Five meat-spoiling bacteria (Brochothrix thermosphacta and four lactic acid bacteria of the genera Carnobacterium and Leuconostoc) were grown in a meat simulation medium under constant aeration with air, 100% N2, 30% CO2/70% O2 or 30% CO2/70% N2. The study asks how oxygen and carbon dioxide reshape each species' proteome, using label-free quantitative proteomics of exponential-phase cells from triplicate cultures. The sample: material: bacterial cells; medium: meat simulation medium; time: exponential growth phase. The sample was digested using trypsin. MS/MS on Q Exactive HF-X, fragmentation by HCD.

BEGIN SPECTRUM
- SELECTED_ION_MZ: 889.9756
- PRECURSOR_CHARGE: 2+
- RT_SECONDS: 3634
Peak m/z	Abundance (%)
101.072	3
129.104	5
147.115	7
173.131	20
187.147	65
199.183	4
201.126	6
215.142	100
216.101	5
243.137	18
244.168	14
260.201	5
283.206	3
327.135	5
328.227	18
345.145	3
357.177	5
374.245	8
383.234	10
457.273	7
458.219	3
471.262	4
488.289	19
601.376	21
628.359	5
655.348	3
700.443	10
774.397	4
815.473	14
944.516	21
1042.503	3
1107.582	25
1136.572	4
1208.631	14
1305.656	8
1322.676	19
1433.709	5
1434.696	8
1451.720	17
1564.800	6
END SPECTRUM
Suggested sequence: TLIENTYEDVLNNLK 99%
PTMs: none
Molecular formula: C78H127N19O28
Calculated mass: 1777.9098 Da
Error: +15.1 ppm
Explained intensity: 84%
Backbone bonds with an ion: 13 of 14
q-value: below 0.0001
Measured neutral mass: 1777.937 Da
Labelled peaks: 129.10 y1-H2O | 147.12 y1 | 187.15 a2 | 215.14 b2 | 216.10 int(NT) | 243.14 int(IE) | 260.20 y2 | 327.14 int(ENT-H2O) | 328.23 b3 | 345.15 int(ENT) | 374.25 y3 | 457.27 b4 | 471.26 y4-NH3 | 488.29 y4 | 601.38 y5 | 700.44 y6 | 774.40 y13-NH3^2 | 815.47 y7 | 944.52 y8 | 1107.58 y9 | 1208.63 y10 | 1305.66 y11-NH3 | 1322.68 y11 | 1433.71 y12-H2O | 1434.70 y12-NH3 | 1451.72 y12 | 1564.80 y13